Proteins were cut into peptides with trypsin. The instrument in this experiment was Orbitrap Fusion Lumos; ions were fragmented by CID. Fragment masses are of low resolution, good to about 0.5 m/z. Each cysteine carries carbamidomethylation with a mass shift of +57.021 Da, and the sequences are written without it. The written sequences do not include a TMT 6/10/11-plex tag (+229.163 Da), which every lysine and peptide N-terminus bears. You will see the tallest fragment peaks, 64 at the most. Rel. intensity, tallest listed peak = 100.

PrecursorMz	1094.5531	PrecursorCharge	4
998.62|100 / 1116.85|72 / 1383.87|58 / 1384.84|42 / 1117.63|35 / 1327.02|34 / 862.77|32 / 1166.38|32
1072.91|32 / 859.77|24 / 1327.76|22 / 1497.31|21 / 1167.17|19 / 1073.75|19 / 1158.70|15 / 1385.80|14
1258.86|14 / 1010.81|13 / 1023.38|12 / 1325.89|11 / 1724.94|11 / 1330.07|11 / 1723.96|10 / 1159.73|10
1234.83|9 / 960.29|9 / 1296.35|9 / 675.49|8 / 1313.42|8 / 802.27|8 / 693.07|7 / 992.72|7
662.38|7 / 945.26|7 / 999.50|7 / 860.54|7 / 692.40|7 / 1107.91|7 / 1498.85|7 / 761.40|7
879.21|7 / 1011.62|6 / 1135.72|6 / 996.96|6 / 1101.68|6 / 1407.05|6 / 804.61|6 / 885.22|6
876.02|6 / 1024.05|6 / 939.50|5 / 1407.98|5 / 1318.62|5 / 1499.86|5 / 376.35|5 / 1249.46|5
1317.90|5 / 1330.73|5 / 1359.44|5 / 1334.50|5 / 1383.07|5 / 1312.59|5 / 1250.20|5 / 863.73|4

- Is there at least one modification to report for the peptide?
  No modification to report.

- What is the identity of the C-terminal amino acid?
  Lysine, written K.

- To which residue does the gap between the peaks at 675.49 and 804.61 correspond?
  A gap of 129.12 fits glutamate (E), residue mass 129.04.

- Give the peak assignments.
  y_1 (376.35) | b_4 (662.38) | y_3 (675.49) | y_10^2 (692.40) | y_4 (804.61) | b_13^2 (859.77) | y_13^2 (862.77) | b_6 (939.50) | b_15^2 (945.26) | b_25^3 (998.62) | b_16^2 (1010.81) | y_16^2 (1023.38) | y_17^2 (1072.91) | y_7 (1101.68) | b_18^2 (1116.85) | b_8 (1135.72) | y_8 (1158.70) | y_8+i (1159.73) | b_19^2 (1166.38) | b_33^3 (1296.35) | b_22^2 (1327.02) | y_22^2 (1330.07) | y_10 (1383.87) | y_10+i (1384.84) | y_11 (1498.85) | y_11+i (1499.86) | y_13 (1723.96) | y_13+i (1724.94)

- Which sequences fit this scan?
  ATPYNYPVPVRDDGNMPDVPSHPQDPQGPSLEWLK, probability 99%